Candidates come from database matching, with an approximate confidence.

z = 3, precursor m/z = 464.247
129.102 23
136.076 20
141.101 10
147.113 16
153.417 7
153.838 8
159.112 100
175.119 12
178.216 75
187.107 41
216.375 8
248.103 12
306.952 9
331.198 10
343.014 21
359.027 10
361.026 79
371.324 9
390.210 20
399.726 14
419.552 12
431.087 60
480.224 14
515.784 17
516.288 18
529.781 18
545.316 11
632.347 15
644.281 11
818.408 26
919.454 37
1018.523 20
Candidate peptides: {"SVSVVTGSEQK(+114.04)R": "98%"}
Formula: C56H99N19O22
Matched intensity: 32%
Bond coverage: 6 of 11
From protein: Centrosomal protein of 131 kDa (CEP131, Q9UPN4)
Species: Homo sapiens
Measured neutral mass: 1389.719 Da
Residues the ladder does not order: S1-V2, S3-V4, G7-E9, Q10-K11
Marked peaks:
- a2, 159.112
- b2, 187.107
- y7, 919.454
- y6, 818.408
- y8, 1018.523
- y1, 175.119
- y3, 545.316

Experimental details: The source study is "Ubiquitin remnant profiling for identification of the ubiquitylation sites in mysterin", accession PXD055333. The material is from Homo sapiens. Proteins were proteolysed with trypsin. Spectra from Orbitrap Fusion Lumos, fragmentation method HCD.